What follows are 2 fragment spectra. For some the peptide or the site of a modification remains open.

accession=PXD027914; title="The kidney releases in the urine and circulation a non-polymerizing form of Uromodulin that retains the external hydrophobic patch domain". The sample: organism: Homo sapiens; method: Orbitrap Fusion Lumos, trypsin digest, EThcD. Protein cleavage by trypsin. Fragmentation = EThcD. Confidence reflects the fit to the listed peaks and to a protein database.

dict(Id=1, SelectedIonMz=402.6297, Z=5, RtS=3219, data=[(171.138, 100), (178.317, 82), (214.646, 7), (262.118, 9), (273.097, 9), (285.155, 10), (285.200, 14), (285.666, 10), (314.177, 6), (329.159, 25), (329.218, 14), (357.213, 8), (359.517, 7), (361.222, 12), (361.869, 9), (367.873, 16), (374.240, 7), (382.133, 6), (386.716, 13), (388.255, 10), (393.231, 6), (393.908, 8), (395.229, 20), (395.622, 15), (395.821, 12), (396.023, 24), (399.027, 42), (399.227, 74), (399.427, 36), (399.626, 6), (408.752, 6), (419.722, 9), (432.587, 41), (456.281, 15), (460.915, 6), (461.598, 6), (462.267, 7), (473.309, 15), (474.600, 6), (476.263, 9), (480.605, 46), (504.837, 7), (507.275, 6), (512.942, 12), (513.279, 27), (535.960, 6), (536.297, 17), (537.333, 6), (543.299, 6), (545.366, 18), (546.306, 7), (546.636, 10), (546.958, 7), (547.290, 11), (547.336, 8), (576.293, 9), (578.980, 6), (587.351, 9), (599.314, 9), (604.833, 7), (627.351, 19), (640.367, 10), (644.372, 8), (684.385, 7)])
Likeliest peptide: KIDVNGSDAHPLFVQLKK
How sure: fair
Lower-ranked matches: -
Peak annotations:
| m/z | ion |
|---|---|
| 285.666 | b5²⁺ |
| 314.177 | b6²⁺ |
| 329.218 | a3 |
| 357.213 | b3 |
| 374.240 | c3 |
| 399.027 | precursor-H2O⁵⁺ |
| 399.227 | precursor-NH3⁵⁺ |
| 399.427 | precursor-NH3⁵⁺ 13C |
| 399.626 | precursor-NH3⁵⁺ 13C2 |
| 432.587 | y11³⁺ |
| 456.281 | b4 |
| 461.598 | y12³⁺ |
| 473.309 | c4 |
| 480.605 | y13³⁺ |
| 513.279 | z14³⁺ |
| 546.306 | z15³⁺ |
| 546.636 | z15³⁺ 13C |
| 546.958 | c15³⁺ |
| 547.290 | c15³⁺ 13C |
| 547.336 | z9²⁺ |
| 576.293 | c11²⁺ |
| 578.980 | b16³⁺ |
| 587.351 | c5 |
| 627.351 | b6 |
| 640.367 | z11²⁺ |
| 644.372 | c6 |

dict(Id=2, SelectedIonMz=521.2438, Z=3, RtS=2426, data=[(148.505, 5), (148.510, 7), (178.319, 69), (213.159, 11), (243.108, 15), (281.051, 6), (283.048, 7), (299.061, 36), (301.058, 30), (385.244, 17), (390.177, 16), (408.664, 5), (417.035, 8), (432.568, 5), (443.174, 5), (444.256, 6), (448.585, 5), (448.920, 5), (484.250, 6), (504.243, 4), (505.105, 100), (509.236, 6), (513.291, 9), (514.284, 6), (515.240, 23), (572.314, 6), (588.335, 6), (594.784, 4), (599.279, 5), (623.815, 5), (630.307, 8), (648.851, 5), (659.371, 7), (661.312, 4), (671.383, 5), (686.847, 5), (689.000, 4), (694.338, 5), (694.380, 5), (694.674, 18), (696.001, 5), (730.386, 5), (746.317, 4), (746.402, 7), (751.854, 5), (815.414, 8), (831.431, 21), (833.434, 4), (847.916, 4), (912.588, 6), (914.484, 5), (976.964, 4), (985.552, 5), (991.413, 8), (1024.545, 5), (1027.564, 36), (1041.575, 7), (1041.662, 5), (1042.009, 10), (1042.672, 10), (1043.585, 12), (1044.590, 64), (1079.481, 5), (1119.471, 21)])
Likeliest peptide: HIDTDM[Oxidation]SSAQEIAK
How sure: fair
Lower-ranked matches: HIDTDM[Oxidation]SSAQELAK [speculative]
Mass alone cannot separate the I and L versions.
Peak annotations (best match):
| m/z | ion |
|---|---|
| 408.664 | b7²⁺ |
| 443.174 | b8-H2O²⁺ |
| 444.256 | z4 |
| 484.250 | c4 |
| 515.240 | precursor-H2O³⁺ |
| 572.314 | z5 |
| 588.335 | y5 |
| 599.279 | c5 |
| 659.371 | y6 |
| 730.386 | z7 |
| 746.317 | c6 |
| 746.402 | y7 |
| 833.434 | y8 |
| 991.413 | c9 |
| 1079.481 | z10 |
| 1119.471 | c10 |